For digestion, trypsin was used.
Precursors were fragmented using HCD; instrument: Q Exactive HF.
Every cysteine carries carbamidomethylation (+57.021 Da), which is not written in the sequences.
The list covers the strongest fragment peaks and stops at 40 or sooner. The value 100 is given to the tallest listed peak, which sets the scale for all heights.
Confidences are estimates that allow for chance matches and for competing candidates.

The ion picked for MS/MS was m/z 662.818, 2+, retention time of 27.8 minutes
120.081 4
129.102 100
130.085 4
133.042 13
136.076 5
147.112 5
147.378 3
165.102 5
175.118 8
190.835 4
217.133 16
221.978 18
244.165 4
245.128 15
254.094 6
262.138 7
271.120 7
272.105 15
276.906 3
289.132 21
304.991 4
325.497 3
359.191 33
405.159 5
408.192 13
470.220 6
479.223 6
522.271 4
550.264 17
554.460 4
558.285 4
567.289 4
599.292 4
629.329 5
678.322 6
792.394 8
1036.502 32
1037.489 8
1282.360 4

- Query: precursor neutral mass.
  Computed: 1323.621 Da. Method: (m/z − 1.00728) × 2.

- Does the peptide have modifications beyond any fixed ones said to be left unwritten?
  None.

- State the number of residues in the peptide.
  Peptide length = 11 residues.

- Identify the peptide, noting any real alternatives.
  KCPFYAAQPDK, probability 0.99

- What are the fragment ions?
  120.081 is imm F, 129.102 is y1-H2O, 130.085 is y1-NH3, 133.042 is imm C(cam), 136.076 is imm Y, 147.112 is y1, 262.138 is y2, 271.120 is b2-H2O, 272.105 is b2-NH3, 289.132 is b2, 359.191 is y3, 405.159 is internal-CPF, 408.192 is internal-PFY, 470.220 is y4-NH3, 479.223 is internal-PFYA, 550.264 is internal-PFYAA, 558.285 is y5, 629.329 is y6, 678.322 is internal-PFYAAQ, 792.394 is y7, 1036.502 is y9

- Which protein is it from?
  Heme oxygenase 2 (Hmox2, O70252), residues 263 to 273.

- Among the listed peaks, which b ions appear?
  b2.

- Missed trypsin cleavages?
  After K1; 1 in total.